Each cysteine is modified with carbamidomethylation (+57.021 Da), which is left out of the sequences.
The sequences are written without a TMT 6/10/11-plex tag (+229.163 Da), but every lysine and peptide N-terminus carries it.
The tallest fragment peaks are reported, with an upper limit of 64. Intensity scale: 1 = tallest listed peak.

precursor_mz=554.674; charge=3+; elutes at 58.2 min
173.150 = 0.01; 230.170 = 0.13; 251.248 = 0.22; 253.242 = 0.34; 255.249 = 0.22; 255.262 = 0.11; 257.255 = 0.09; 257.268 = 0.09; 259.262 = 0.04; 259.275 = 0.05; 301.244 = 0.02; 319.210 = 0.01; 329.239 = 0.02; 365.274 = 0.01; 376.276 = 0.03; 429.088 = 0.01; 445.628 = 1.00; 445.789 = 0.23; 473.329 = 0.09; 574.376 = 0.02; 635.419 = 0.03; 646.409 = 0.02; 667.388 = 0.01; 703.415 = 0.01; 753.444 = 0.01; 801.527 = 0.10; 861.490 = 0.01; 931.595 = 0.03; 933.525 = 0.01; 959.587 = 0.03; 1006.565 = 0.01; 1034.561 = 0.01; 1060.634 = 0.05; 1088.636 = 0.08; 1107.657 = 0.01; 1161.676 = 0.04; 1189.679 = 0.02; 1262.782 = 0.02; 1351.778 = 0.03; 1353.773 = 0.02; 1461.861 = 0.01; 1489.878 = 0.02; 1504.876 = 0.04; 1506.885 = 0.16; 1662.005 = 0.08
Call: VKDSAETPK
Match probability: 0.90
PTMs: only the fixed ones
Elemental formula: C65[13C]12H131N14[15N]3O22
Calculated mass: 1660.9968 Da
Bonds covered: 6 of 8
Observed mass: 1661.000 Da
Order not shown by the fragments: K2-D3, S4-A5
Ion assignments:
  230.170 tag ion
  301.244 a1
  329.239 b1
  376.276 y1
  473.329 y2
  574.376 y3
  667.388 y8²⁺
  703.415 y4
  801.527 b3
  861.490 y6
  931.595 a5
  959.587 b5
  1060.634 a6
  1088.636 b6
  1189.679 b7
  1662.005 precursor

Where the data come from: The sample analysed here came from Cyprinodon variegatus. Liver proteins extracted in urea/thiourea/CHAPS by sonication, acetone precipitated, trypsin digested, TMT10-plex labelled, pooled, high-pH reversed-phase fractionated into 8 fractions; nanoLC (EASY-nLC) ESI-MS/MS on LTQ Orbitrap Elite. Sample conditions: run type: fraction series; material: liver; sex: male; TMT mix: 5 ethinyl estradiol 100 ng/L pools and 5 solvent control (DMSO) pools; time: 7 days exposure. Digestion protease: trypsin. Which instrument? LTQ Orbitrap Elite.